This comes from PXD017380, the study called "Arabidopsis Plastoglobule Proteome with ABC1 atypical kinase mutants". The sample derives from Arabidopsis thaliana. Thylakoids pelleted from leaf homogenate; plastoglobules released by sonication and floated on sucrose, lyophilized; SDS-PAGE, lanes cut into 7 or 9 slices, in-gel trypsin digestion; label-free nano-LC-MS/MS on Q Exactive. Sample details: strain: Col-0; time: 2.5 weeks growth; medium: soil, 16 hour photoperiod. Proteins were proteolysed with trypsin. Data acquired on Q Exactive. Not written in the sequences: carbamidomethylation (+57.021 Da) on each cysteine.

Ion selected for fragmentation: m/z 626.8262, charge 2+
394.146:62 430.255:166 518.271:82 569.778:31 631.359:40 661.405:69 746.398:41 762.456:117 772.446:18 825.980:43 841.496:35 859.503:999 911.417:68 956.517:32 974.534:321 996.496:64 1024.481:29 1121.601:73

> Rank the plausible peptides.
MFDPTYRIPL, probability 99%

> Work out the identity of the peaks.
y7 859.50, y8 974.53, y7^2 430.26, y6 762.46, internal PTYR 518.27, y9 1121.60, y5 661.41, b7 911.42, a8 996.50, b3 394.15, internal PTYRI 631.36, y7-H2O 841.50, y8-H2O 956.52, b8 1024.48

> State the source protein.
Probable plastid-lipid-associated protein 4, chloroplastic (PAP4, Q9LU85), residues 233 to 242 (other genes whose proteins hold it: 5).